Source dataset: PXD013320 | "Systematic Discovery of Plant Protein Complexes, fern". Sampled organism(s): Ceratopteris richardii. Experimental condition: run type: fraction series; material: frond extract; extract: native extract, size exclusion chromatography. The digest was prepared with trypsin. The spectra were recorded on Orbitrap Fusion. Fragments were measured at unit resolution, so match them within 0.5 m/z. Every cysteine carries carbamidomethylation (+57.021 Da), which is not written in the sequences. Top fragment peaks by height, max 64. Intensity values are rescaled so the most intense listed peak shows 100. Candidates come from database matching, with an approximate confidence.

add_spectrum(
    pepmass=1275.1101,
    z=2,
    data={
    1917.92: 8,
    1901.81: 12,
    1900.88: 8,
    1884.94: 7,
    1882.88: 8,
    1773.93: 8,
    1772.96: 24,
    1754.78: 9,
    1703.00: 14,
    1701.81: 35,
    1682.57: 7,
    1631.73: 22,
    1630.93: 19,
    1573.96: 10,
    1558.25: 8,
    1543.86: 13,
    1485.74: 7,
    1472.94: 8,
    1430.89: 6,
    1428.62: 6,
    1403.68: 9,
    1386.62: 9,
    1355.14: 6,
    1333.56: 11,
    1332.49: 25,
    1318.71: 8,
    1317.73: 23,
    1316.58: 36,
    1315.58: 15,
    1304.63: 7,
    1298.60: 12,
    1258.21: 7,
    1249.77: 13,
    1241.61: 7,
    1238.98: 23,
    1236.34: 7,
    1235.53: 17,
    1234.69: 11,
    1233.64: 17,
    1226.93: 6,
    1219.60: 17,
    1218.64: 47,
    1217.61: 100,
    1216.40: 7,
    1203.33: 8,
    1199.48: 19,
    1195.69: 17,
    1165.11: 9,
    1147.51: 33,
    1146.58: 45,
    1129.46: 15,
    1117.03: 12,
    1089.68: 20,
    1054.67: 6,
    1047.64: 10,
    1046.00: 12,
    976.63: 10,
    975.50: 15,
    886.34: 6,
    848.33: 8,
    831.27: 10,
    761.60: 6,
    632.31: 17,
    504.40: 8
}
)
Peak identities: {"y4": 504.40, "y6 +EQ": 761.60, "y8 +TL": 975.50, "y9 +N": 1089.68, "y10 +G": 1146.58, "y11 +A": 1217.61, "y12 +V": 1316.58, "y14 +NL": 1543.86, "y15 +S": 1630.93, "y16 +A": 1701.81, "y17 +A": 1772.96, "b8": 848.33, "b12": 1233.64, "b13 +V": 1332.49, "b14 +A": 1403.68, "b19": 1917.92, "y10-17": 1129.46, "y11-18": 1199.48, "y12-18": 1298.60, "y18-18": 1882.88, "b8-17": 831.27, "b12-17": 1216.40, "b13-17": 1315.58, "b14-17": 1386.62, "a13": 1304.63, "y5 or b6-17": 632.31, "y18 or b19-17": 1900.88, "y8 M+1": 976.63, "y10 M+1": 1147.51, "y11 M+1": 1218.64, "b12 M+1": 1234.69, "y12 M+1": 1317.73, "b13 M+1": 1333.56, "y15 M+1": 1631.73, "y16 M+1": 1703.00, "y17 M+1": 1773.93}
Likeliest peptide: NANAYDQAASNLVAGNTLEQTVER 99%
Chemical formula: C105H169N33O41
Mass error: -3.8 ppm
From protein: Ubiquitin receptor RAD23 (KP509_18G040300, A0A8T2SNW9)
Precursor neutral mass: 2548.206 Da
Order not shown by the fragments: N1-Q7, N11-L12, T17-L18, T21-R24